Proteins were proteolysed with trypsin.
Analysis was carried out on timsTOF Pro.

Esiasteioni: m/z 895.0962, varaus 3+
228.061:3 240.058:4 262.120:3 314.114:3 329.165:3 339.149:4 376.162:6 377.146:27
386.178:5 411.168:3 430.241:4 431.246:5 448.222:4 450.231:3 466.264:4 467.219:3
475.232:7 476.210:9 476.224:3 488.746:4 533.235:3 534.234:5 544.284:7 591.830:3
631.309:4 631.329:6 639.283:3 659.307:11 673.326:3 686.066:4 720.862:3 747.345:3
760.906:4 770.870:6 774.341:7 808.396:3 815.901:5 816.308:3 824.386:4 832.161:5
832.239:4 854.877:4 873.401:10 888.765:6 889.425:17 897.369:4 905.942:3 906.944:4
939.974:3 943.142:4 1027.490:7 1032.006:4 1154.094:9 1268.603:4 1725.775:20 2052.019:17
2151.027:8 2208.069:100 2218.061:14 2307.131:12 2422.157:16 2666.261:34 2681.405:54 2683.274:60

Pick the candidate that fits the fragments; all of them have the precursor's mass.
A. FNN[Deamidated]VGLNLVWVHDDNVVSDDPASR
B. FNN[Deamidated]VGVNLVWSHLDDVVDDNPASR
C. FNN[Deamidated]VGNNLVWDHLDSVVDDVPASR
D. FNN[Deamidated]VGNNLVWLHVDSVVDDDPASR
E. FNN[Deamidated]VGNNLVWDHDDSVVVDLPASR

B, which is FNN[Deamidated]VGVNLVWSHLDDVVDDNPASR. How many b and y ions does each candidate match? 11 for A, 18 for B, 11 for C, 11 for D and 11 for E.

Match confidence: 0.85
Close rivals: FN[Deamidated]NVGVNLVWSHLDDVVDDNPASR - 0.10
Identified fragments for the leading candidate:
y20 2208.07
precursor 2683.27
b3 377.15
y15 1725.78
precursor-NH3^3 889.43
y18 2052.02
b22 2422.16
y21 2307.13
y6 659.31
y8 873.40
y21^2 1154.09
b4 476.21
y19 2151.03
y5 544.28
y7 774.34
y23^2 1268.60
a4 448.22
y4 430.24
y15-NH3^2 854.88
b2 262.12
b16^2 905.94
b5 533.24